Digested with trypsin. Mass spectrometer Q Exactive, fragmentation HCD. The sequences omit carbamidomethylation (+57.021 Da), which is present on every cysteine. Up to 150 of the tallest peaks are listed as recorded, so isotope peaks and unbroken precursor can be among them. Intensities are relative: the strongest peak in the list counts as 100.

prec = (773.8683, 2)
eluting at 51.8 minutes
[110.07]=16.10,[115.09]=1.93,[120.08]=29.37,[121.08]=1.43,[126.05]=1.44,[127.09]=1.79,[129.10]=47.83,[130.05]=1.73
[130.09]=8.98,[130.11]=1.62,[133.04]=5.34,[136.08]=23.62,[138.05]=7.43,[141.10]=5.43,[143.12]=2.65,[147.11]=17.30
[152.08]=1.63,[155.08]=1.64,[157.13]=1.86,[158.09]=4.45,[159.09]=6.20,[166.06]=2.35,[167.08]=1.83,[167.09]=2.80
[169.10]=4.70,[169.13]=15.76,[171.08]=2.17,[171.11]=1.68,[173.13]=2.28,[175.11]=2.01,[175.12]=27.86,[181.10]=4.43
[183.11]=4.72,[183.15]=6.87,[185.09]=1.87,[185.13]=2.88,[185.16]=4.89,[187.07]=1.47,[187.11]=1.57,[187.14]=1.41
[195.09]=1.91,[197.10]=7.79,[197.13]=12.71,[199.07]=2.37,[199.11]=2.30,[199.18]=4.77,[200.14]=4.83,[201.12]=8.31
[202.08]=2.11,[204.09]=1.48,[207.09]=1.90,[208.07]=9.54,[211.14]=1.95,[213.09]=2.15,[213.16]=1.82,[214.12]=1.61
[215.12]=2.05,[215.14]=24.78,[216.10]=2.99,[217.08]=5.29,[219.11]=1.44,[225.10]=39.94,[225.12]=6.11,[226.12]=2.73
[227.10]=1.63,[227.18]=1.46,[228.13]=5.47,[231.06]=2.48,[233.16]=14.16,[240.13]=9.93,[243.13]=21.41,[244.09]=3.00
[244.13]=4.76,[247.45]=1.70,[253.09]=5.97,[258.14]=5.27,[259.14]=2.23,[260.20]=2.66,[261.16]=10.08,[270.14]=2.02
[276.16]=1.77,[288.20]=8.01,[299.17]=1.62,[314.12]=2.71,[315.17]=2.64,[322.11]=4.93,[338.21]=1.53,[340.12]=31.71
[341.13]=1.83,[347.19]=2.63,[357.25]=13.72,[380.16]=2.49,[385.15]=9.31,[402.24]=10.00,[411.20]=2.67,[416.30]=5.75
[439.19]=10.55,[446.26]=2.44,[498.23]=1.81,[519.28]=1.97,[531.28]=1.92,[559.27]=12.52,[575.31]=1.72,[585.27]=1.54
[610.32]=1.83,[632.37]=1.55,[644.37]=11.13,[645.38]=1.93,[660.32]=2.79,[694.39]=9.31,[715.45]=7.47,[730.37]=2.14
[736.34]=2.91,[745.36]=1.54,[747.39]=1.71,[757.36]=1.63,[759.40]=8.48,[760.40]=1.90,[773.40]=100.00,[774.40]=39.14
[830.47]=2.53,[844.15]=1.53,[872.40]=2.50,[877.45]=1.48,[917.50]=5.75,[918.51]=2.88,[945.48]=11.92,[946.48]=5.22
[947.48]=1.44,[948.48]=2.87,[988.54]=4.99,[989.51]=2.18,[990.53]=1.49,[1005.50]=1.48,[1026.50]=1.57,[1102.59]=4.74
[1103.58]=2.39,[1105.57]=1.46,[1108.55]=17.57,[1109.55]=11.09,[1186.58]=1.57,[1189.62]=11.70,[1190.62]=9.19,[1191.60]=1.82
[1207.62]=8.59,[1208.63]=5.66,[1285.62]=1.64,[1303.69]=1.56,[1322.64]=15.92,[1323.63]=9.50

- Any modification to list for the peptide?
  No, there is none to report.

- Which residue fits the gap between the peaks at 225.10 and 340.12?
  The distance between the peaks is 115.02, which fits the residue mass of aspartate (D), 115.03.

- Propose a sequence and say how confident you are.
  SHDVYWDIEGAVR
Reliability: 99%

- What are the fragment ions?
  110.07: Imm-H; 136.08: Imm-Y; 158.09: y1-17; 159.09: Imm-W; 175.12: y1; 197.10: a2; 207.09: b2-18; 225.10: b2; 228.13: internal-GAV; 322.11: b3-18; 340.12: b3; 341.13: b3+i; 402.24: y4; 411.20: a4; 439.19: b4; 531.28: y5; 644.37: y6; 645.38: y6+i; 759.40: y7; 760.40: y7+i; 945.48: y8; 946.48: y8+i; 947.48: y8+2i; 1108.55: y9; 1109.55: y9+i; 1207.62: y10; 1208.63: y10+i; 1322.64: y11